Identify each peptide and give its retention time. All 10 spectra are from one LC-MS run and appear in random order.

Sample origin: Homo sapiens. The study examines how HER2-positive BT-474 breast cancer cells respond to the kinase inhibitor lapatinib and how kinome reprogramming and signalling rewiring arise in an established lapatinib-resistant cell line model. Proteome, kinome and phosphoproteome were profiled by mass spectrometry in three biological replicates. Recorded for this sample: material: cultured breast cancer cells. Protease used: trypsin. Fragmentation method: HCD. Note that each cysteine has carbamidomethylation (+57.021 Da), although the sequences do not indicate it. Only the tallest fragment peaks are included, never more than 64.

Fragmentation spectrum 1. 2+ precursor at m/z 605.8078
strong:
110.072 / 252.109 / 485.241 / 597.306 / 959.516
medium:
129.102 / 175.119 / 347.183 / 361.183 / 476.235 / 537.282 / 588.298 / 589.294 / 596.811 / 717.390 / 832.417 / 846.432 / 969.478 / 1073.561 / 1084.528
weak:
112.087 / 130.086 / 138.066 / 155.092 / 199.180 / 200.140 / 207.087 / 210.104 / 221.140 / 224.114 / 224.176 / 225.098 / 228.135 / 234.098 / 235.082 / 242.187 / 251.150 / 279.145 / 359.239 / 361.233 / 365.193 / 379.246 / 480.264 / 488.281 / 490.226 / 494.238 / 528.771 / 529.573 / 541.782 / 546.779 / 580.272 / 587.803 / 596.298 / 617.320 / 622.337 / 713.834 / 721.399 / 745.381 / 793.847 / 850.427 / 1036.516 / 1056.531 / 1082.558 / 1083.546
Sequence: HNLEKVEGER
Conf.: 90%
Fragment annotation:
ion	m/z
Imm-H	110.072
Imm-R-NH3	112.087
y1	175.119
NL-CO internal	200.140
a2	224.114
NL internal	228.135
b2-H2O	234.098
b2-NH3	235.082
b2	252.109
b3-H2O	347.183
y3	361.183
b3	365.193
y8++	480.264
y4	490.226
b4	494.238
y9-NH3++	528.771
y9++	537.282
y5	589.294
prec-H2O++	596.811
prec-NH3++	597.306
b5	622.337
y6	717.390
b6	721.399
y7	846.432
y8	959.516
y9-NH3	1056.531
y9	1073.561
RT: 21.5 min

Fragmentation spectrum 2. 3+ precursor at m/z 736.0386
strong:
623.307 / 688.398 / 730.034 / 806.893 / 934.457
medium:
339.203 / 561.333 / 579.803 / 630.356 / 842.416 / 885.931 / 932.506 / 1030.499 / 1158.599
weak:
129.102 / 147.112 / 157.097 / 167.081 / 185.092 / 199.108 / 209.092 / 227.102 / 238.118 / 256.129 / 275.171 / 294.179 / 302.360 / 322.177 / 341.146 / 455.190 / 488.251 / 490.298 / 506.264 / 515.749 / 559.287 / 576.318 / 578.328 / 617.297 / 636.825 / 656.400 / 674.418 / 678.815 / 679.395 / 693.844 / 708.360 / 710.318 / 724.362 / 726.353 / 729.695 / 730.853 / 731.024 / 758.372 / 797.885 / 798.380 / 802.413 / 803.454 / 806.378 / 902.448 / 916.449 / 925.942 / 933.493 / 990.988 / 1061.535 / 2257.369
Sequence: QPLPSAPENNPEEELASKQK
Conf.: 99%
Fragment annotation:
ion	m/z
y1-H2O	129.102
y1	147.112
PS-CO internal	157.097
PS-H2O internal	167.081
PS internal	185.092
PE-CO internal	199.108
b2-NH3	209.092
PE internal	227.102
PSA-H2O internal	238.118
PSA internal	256.129
y2	275.171
b3-NH3	322.177
b3	339.203
PEN internal	341.146
PENN internal	455.190
y4	490.298
b5-NH3	506.264
y5	561.333
b6-H2O	576.318
y10++	579.803
y17+++	623.307
y11++	636.825
y6-H2O	656.400
y6	674.418
y12++	693.844
prec-H2O+++	730.034
y13++	758.372
y14-H2O++	797.885
y14-NH3++	798.380
b8-H2O	802.413
y7	803.454
y14++	806.893
y15++	842.416
y16++	885.931
b9-H2O	916.449
y17-NH3++	925.942
y8	932.506
b9	934.457
y18++	990.988
b19++	1030.499
y9	1061.535
y10	1158.599
RT: 57.2 min

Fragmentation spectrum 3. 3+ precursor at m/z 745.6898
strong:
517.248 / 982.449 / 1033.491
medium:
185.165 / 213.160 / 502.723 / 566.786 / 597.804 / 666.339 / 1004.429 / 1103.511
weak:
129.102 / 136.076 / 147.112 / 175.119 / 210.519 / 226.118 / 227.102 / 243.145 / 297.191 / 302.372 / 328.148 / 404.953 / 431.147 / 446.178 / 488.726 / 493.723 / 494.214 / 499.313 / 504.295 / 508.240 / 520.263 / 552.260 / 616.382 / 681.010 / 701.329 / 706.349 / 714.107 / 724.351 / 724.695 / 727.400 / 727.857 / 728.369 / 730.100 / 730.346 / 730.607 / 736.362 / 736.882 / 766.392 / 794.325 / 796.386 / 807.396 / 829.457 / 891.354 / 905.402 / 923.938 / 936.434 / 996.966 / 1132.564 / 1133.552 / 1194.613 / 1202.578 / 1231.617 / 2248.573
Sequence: NKM[Oxidation]AEGDELVVPETSDNSRK
Conf.: 99%
Fragment annotation:
ion	m/z
y1-H2O	129.102
y1	147.112
LV-CO internal	185.165
LV internal	213.160
b2-NH3	226.118
PE internal	227.102
b2	243.145
b8++	446.178
b9-H2O++	493.723
b9-NH3++	494.214
b9++	502.723
y4	504.295
y9-H2O++	508.240
y9++	517.248
b10++	552.260
y10++	566.786
y6	706.349
y13-H2O++	728.369
y7	807.396
b8	891.354
y8	936.434
y18++	996.966
b9	1004.429
y9	1033.491
b10	1103.511
y10	1132.564
b11	1202.578
y11	1231.617
RT: 43.4 min

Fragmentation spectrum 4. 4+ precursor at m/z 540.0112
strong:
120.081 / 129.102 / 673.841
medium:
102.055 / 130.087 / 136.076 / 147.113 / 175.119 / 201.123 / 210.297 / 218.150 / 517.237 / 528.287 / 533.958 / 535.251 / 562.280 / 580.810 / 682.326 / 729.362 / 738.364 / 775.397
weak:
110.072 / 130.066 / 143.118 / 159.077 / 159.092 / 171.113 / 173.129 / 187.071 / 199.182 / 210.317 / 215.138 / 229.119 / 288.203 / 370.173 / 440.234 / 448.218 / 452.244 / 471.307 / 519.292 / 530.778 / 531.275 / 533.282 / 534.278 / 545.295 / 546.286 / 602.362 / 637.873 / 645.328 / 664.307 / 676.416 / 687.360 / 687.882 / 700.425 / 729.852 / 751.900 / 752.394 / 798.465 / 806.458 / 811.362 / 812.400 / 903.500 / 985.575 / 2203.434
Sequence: KGDFSFEGEAWKNVSQEAK
Conf.: 99%
Fragment annotation:
ion	m/z
Imm-E	102.055
Imm-F	120.081
y1-H2O	129.102
y1-NH3	130.087
y1	147.113
EG-CO internal	159.077
Imm-W	159.092
EG internal	187.071
y2-NH3	201.123
y2	218.150
b4	448.218
y8++	452.244
b5-H2O	517.237
b5	535.251
y9++	545.295
y5	562.280
y10++	580.810
y11++	645.328
b6-H2O	664.307
y12++	673.841
b6	682.326
y13-H2O++	729.362
y13-NH3++	729.852
y13++	738.364
y7	775.397
b7	811.362
y8	903.500
RT: 73.4 min

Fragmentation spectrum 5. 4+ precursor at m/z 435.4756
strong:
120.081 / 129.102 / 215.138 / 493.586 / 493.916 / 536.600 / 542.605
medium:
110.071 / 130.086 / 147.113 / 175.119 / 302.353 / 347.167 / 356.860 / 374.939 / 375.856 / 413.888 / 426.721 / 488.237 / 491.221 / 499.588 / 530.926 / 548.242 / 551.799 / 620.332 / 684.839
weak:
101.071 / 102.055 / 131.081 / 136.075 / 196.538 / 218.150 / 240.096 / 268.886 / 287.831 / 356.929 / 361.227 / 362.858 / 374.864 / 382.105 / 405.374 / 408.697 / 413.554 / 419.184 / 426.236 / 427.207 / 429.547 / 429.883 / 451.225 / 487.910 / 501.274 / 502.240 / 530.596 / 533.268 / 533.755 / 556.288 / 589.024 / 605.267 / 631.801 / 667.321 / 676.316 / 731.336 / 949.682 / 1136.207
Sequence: LEQEHTNRLRDEAK
Conf.: 99%
Fragment annotation:
ion	m/z
Imm-Q	101.071
Imm-E	102.055
Imm-H	110.071
y1-H2O	129.102
y1-NH3	130.086
y1	147.113
a2	215.138
y2	218.150
y10+++	413.888
y12+++	499.588
y8++	501.274
y13+++	542.605
y9++	551.799
y10++	620.332
y11++	684.839
RT: 21.4 min

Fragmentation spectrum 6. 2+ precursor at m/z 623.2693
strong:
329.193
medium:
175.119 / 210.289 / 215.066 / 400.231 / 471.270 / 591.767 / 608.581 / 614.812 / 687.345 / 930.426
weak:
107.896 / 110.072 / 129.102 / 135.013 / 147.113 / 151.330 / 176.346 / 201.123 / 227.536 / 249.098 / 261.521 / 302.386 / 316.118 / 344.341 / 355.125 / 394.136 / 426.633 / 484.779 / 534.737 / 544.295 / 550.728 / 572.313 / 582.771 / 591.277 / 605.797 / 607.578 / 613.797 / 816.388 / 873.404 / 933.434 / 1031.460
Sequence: [Acetyl]-GDTGGEDTAAPGR
Conf.: 99%
Fragment annotation:
ion	m/z
y1	175.119
b2	215.066
b3	316.118
y3	329.193
b4-H2O	355.125
y4	400.231
y5	471.270
y6	572.313
y7	687.345
y8	816.388
y9	873.404
y10	930.426
y11	1031.460
RT: 22.3 min

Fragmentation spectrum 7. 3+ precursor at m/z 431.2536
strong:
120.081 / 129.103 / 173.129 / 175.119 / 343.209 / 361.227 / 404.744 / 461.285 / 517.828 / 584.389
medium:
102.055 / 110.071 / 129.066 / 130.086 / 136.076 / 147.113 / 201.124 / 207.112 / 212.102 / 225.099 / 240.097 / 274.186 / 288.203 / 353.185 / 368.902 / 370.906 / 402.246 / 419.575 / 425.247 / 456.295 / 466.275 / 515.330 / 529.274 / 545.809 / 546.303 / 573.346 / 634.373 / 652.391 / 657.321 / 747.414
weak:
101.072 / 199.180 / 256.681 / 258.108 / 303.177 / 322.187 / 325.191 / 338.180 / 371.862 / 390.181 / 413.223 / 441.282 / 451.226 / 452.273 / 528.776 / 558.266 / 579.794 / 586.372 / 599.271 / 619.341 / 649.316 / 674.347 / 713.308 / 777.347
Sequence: EQLLSHKLPAR
Conf.: 99%
Fragment annotation:
ion	m/z
Imm-Q	101.072
a1	102.055
Imm-H	110.071
LS-CO internal	173.129
y1	175.119
LS internal	201.124
SH internal	225.099
b2-H2O	240.097
b2	258.108
y3	343.209
b3-H2O	353.185
y6++	361.227
y7++	404.744
prec-H2O+++	425.247
y4	456.295
y8++	461.285
b8-H2O++	466.275
y9++	517.828
y10-NH3++	573.346
y5	584.389
RT: 42.7 min

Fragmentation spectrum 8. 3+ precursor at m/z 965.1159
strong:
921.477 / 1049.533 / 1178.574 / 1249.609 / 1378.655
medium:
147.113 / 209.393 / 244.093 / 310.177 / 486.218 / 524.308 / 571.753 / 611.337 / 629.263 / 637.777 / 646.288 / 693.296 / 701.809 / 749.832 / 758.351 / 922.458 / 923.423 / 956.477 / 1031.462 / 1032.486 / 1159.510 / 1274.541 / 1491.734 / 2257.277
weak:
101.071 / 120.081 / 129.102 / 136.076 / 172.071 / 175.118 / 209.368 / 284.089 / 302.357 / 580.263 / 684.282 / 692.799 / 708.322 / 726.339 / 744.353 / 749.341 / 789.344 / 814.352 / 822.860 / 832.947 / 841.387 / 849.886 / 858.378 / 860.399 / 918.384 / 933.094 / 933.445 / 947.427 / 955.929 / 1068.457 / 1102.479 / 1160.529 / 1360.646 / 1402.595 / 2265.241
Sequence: GNEGQM[Oxidation]RELQDQLEAEQYFSTLYK
Conf.: 99%
Fragment annotation:
ion	m/z
Imm-Q	101.071
Imm-F	120.081
y1-H2O	129.102
Imm-Y	136.076
y1	147.113
b2	172.071
NE internal	244.093
b3-NH3	284.089
y2	310.177
ELQD internal	486.218
y4	524.308
b10-NH3++	571.753
b10++	580.263
y5	611.337
b11-NH3++	629.263
b11++	637.777
b12-H2O++	692.799
b12-NH3++	693.296
b12++	701.809
b13-H2O++	749.341
b13-NH3++	749.832
b13++	758.351
b7	789.344
b14-NH3++	814.352
b14++	822.860
b15-NH3++	849.886
b15++	858.378
b8	918.384
y7	921.477
y15-NH3++	923.423
b9	1031.462
y8-NH3	1032.486
y8	1049.533
b18++	1068.457
b10	1159.510
y9	1178.574
y10	1249.609
b11	1274.541
y11-H2O	1360.646
y11	1378.655
b12	1402.595
y12	1491.734
RT: 93.8 min

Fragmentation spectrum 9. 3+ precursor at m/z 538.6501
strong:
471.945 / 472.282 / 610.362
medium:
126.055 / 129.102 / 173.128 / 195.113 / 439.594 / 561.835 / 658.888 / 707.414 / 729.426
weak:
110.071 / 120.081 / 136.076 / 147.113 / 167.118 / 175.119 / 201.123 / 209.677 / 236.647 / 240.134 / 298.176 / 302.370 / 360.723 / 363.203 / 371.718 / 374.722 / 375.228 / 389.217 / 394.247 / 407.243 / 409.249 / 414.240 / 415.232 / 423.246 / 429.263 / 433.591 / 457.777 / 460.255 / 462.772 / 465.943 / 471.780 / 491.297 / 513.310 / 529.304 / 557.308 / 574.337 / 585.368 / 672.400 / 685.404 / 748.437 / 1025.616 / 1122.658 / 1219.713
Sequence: SLPPPPPAKGSIPISR
Conf.: 99%
Fragment annotation:
ion	m/z
PP-CO internal	167.118
a2	173.128
y1	175.119
PP internal	195.113
b2	201.123
y4++	236.647
b3	298.176
PPPA internal	363.203
PPPP internal	389.217
PPAK internal	394.247
y8++	429.263
y13+++	439.594
PPPPA internal	460.255
b10-H2O++	462.772
y14+++	471.945
y4	472.282
PPPAK internal	491.297
y10++	513.310
PPPPPA internal	557.308
y11++	561.835
y5	585.368
y12++	610.362
y13++	658.888
y6	672.400
y14++	707.414
y7	729.426
y10	1025.616
y11	1122.658
y12	1219.713
RT: 58.3 min

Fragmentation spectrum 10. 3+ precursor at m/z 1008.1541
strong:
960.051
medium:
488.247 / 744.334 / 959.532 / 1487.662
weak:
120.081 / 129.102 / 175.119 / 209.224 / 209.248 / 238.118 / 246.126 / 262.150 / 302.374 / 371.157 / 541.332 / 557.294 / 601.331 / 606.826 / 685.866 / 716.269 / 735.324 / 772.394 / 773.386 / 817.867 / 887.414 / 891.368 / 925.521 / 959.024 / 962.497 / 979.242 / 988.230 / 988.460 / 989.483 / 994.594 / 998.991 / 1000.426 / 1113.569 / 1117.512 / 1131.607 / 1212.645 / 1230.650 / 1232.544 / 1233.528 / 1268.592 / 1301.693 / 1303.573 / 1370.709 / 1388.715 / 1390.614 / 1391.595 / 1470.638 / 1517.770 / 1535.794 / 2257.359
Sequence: AKLLDLSDSTSVASFPSADETDGNLPESR
Conf.: 99%
Fragment annotation:
ion	m/z
Imm-F	120.081
y1	175.119
y2	262.150
PSAD internal	371.157
y4	488.247
b5	541.332
b11-H2O++	557.294
y5	601.331
b12-H2O++	606.826
b14-H2O++	685.866
y14-H2O++	735.324
y14++	744.334
y7	772.394
y15++	817.867
y8	887.414
y9	988.460
b11-H2O	1113.569
y10	1117.512
b12-H2O	1212.645
b12	1230.650
y11	1232.544
b13	1301.693
y12	1303.573
b14-H2O	1370.709
b14	1388.715
y13	1390.614
y14-NH3	1470.638
y14	1487.662
b15-H2O	1517.770
b15	1535.794
RT: 87.4 min